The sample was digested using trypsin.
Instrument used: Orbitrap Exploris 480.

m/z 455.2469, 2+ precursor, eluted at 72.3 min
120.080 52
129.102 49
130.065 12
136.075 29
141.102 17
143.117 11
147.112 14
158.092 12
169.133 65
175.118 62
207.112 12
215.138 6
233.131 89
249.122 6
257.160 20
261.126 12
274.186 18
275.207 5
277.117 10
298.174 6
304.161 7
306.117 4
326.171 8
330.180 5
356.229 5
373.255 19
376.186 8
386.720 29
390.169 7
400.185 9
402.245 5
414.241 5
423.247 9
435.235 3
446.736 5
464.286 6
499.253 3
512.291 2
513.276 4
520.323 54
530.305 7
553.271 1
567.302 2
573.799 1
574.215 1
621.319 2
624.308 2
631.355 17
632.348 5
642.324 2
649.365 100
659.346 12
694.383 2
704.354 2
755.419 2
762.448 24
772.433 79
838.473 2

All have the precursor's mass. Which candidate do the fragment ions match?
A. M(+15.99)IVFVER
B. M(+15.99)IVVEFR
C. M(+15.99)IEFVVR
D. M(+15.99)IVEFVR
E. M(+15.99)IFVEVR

M(+15.99)IEFVVR, choice C. Counting the matched b and y ions gives 5 for A, 4 for B, 8 for C, 5 for D and 5 for E.

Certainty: almost certain
What each peak is: {"120.080": "immonium F", "158.092": "y1-NH3", "175.118": "y1", "233.131": "a2", "249.122": "int. EF-CO", "257.160": "y2-NH3", "261.126": "b2", "274.186": "y2", "277.117": "int. EF", "326.171": "b3-CH4SO", "356.229": "y3-NH3", "373.255": "y3", "376.186": "int. EFV", "390.169": "b3", "423.247": "prec-CH4SO(2+)", "446.736": "prec-NH3(2+)", "520.323": "y4", "631.355": "y5-H2O", "649.365": "y5", "762.448": "y6"}